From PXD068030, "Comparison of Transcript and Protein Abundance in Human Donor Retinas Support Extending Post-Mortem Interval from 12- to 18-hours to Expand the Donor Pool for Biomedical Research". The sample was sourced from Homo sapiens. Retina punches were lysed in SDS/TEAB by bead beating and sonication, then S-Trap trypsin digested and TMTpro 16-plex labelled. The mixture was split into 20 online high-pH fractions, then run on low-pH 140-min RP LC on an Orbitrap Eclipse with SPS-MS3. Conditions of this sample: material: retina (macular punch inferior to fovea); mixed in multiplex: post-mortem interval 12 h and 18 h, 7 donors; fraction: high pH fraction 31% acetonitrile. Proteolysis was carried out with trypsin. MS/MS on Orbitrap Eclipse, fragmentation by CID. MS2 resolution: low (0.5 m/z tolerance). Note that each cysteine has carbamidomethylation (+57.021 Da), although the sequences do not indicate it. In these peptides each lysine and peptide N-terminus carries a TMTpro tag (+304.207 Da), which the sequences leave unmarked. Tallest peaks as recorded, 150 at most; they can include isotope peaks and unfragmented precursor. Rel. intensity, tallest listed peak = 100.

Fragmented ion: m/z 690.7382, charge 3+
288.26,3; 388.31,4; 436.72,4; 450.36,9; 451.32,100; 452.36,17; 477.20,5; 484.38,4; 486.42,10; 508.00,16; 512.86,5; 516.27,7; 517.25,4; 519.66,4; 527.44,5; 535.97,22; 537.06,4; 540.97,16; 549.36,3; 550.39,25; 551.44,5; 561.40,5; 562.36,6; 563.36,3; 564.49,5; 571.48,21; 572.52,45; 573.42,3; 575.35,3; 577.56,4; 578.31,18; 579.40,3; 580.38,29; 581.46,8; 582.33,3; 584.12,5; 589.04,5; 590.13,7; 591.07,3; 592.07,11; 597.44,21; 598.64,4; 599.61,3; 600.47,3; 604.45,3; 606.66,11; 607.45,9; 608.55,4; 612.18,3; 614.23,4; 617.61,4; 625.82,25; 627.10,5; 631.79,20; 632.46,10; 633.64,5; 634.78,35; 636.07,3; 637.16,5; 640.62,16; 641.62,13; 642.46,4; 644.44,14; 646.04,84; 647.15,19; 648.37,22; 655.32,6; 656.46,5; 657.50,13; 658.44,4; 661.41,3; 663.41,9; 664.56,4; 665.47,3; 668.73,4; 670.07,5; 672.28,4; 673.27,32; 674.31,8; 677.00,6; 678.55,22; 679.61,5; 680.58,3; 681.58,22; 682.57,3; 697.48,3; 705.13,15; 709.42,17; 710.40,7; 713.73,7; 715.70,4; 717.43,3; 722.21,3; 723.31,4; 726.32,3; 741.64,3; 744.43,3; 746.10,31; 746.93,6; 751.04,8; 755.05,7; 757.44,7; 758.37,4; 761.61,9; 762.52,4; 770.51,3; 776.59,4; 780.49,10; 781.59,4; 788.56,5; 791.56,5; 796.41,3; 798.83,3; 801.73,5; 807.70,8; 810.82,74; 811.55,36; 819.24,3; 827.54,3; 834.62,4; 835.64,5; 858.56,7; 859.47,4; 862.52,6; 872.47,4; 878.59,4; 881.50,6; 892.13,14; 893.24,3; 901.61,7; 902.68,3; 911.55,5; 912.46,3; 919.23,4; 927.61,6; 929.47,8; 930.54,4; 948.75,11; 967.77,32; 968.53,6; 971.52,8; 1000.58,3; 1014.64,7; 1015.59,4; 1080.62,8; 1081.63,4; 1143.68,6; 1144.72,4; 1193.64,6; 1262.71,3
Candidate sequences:
- EGLLALLEFAEEK | confident, 99%
Mass error: +1.1 ppm | Bonds covered: 10 of 12 | Precursor neutral mass: 2069.193 Da
Explained peaks: {"451.32": "y1", "452.36": "y1 isotope", "508.00": "b7^2", "572.52": "b8^2", "580.38": "y2", "581.46": "y2 isotope", "604.45": "b3", "646.04": "b9^2", "681.58": "b10^2", "709.42": "y3", "710.40": "y3 isotope", "717.43": "b4", "746.10": "b11^2", "780.49": "y4", "781.59": "y4 isotope", "788.56": "b5", "810.82": "b12^2", "901.61": "b6", "902.68": "b6 isotope", "927.61": "y5", "1014.64": "b7", "1015.59": "b7 isotope", "1143.68": "b8", "1144.72": "b8 isotope"}